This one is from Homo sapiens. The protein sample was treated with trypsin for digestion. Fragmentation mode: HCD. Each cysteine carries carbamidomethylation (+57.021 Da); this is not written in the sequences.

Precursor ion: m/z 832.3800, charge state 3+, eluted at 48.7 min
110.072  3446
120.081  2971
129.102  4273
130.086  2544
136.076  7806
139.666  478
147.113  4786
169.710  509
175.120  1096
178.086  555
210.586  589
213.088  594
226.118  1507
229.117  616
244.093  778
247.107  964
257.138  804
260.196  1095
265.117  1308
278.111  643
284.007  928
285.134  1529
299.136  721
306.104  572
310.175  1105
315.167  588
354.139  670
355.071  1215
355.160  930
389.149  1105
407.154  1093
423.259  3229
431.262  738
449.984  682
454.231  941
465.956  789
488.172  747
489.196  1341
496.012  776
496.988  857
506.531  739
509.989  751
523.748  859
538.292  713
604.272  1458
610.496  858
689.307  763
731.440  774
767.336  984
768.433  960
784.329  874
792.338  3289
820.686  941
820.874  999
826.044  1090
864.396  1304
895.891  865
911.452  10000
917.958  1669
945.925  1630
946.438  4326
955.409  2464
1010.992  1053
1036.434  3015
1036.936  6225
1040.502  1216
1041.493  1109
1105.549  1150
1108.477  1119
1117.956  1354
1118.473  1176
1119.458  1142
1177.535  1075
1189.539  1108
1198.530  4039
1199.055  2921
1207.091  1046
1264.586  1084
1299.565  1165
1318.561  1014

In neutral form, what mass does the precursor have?
2494.118 Da, the result of (m/z minus 1.00728) times 3.

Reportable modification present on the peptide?
Reportable modification: yes; acetylation on the N-terminus.

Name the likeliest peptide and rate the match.
(ac)-GEYNVYSTFQSHEPEFDYLK (confidence 90%)

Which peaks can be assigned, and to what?
110.072: immonium H; 120.081: immonium F; 129.102: y1-H2O; 130.086: y1-NH3; 136.076: immonium Y; 147.113: y1; 260.196: y2; 278.111: int(YN); 354.139: int(SHE); 389.149: int(EYN-H2O); 407.154: int(EYN); 423.259: y3; 488.172: b4-H2O; 489.196: int(PEFD); 538.292: y4; 784.329: b13-NH3^2; 820.874: y13^2; 864.396: y14^2; 911.452: y7; 945.925: y15^2; 1036.936: b17^2; 1040.502: y8; 1118.473: b18^2; 1177.535: y9; 1189.539: y19-H2O^2; 1198.530: y19^2; 1264.586: y10; 1318.561: b11

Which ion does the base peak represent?
Ion: y7. m/z: 911.452. Corresponds to the last 7 residues (PEFDYLK), charge 1+.